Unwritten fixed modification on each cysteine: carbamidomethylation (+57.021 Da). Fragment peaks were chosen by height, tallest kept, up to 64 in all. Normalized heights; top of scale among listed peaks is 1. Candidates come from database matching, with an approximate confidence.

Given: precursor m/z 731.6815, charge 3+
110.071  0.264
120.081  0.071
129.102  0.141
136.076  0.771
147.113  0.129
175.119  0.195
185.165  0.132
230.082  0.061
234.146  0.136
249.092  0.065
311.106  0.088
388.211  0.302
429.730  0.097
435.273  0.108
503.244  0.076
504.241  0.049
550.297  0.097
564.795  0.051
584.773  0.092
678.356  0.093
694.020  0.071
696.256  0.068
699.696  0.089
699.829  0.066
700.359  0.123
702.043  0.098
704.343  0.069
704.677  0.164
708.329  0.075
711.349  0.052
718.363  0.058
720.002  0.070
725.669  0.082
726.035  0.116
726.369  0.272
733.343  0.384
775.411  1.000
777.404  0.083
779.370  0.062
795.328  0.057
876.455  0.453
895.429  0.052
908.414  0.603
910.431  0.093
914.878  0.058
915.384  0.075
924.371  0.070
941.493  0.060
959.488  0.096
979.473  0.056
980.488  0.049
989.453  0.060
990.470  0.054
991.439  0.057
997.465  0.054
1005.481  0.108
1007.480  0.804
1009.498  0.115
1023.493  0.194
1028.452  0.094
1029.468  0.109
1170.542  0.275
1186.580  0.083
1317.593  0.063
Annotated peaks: {"y1 +R": 175.119, "y3 +FI": 435.273, "y4 +D": 550.297, "y5 +Q": 678.356, "y6 +P": 775.411, "y6 2+": 388.211, "y7 +T": 876.455, "y8 +M[+15.9949]": 1023.493, "b7": 708.329, "b8 +A": 779.370, "b9 +E": 908.414, "b10 +V": 1007.480, "b10 2+": 504.241, "b11 +Y": 1170.542, "b12 +M[+15.9949]": 1317.593, "y7-H2O 2+": 429.730, "y8-CH4SO": 959.488, "y8-H2O": 1005.481, "y8-H2O 2+": 503.244, "y9-H2O 2+": 584.773, "b10-H2O": 989.453, "a2": 185.165, "p-H2O 3+": 725.669, "M[+15.9949]T internal": 249.092, "YM[+15.9949] internal": 311.106, "immonium H": 110.071, "immonium F": 120.081, "immonium Y": 136.076}
Match: VIGEHGDAEVYM[+15.9949]TPQDFIR, 99%
Modified residues: oxidation on M12 | Mass error: +0.8 ppm | Precursor neutral mass: 2192.023 Da

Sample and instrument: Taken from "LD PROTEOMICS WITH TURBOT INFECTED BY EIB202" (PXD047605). The origin of the sample is Scophthalmus maximus. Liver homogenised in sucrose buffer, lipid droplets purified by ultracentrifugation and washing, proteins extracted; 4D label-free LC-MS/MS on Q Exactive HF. Recorded for this sample: material: liver lipid droplets; time: 48 hours post-injection; treatment: PBS injection (control). Proteins were digested with trypsin. Note that the data were acquired on Q Exactive HF with HCD fragmentation.